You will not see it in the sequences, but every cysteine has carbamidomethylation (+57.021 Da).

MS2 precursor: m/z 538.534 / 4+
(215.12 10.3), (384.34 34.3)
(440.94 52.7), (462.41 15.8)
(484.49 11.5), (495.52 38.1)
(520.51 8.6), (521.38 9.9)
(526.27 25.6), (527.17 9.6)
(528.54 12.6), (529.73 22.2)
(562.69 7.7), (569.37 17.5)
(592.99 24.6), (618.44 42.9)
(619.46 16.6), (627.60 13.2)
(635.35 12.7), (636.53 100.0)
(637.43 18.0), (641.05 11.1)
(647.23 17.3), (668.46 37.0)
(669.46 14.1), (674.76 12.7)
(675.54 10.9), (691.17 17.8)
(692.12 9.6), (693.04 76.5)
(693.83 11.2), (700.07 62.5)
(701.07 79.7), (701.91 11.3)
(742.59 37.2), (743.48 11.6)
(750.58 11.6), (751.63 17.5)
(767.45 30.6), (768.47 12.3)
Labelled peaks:
- 618.44: y5
- 592.99: y10(2+)
- 636.53: y11(2+) +S
- 693.04: y12(2+) +L
- 462.41: y12(3+)
- 742.59: y13(2+) +V
- 495.52: y13(3+)
- 528.54: y14(3+) +V
- 647.23: y18(3+)
- 569.37: b6
- 668.46: b7 +V
- 484.49: b10(2+) +VLS
- 767.45: b8 or b15(2+)
- 619.46: y5+i
- 669.46: b7+i
Rank 1: IVGIDAVVLSTQHAEDIDQK
Assignment confidence: 90%
Modifications: none | Matched intensity: 49% | Bond coverage: 7 of 19 | Stretches of unproven order: I1-V2, G3-A6, T11-E15, D16-K20

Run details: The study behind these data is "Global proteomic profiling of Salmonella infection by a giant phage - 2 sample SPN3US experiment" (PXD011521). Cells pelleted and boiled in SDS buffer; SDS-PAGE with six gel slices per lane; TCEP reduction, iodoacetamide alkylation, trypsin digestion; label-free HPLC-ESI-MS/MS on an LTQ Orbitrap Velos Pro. The proteins had been digested by trypsin. Tandem mass spectra were obtained on LTQ Orbitrap Velos. Fragments were measured at unit resolution, so match them within 0.5 m/z.